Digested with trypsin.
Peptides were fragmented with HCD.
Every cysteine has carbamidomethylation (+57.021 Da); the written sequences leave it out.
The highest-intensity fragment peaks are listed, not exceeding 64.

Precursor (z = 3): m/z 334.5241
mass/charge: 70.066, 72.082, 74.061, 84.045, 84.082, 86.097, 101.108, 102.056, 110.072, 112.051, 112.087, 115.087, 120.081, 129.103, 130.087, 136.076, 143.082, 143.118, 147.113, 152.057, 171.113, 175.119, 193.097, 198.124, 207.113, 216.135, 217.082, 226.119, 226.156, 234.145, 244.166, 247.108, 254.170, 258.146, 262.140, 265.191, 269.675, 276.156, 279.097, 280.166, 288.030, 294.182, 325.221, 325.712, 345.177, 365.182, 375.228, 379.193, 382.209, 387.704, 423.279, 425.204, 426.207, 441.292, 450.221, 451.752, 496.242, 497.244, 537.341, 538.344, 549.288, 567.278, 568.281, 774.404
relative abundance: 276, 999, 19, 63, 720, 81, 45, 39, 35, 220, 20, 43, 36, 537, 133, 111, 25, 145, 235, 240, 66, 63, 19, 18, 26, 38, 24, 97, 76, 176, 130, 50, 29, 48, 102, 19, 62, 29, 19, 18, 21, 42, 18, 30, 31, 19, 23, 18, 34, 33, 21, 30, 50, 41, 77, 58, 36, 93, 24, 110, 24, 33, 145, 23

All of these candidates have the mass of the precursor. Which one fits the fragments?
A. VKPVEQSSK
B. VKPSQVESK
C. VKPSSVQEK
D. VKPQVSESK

D.

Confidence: secure
Ion assignments: 70.07 -> immonium P, 72.08 -> immonium V, 74.06 -> y1++, 84.05 -> immonium E-H2O, 84.08 -> immonium K-NH3, 101.11 -> immonium K, 102.06 -> immonium E, 129.10 -> y1-H2O, 130.09 -> y1-NH3, 147.11 -> y1, 216.14 -> y2-H2O, 234.15 -> y2, 325.22 -> b3, 345.18 -> y3-H2O, 379.19 -> y7-NH3++, 387.70 -> y7++, 450.22 -> y4, 451.75 -> y8++, 549.29 -> y5, 774.40 -> y7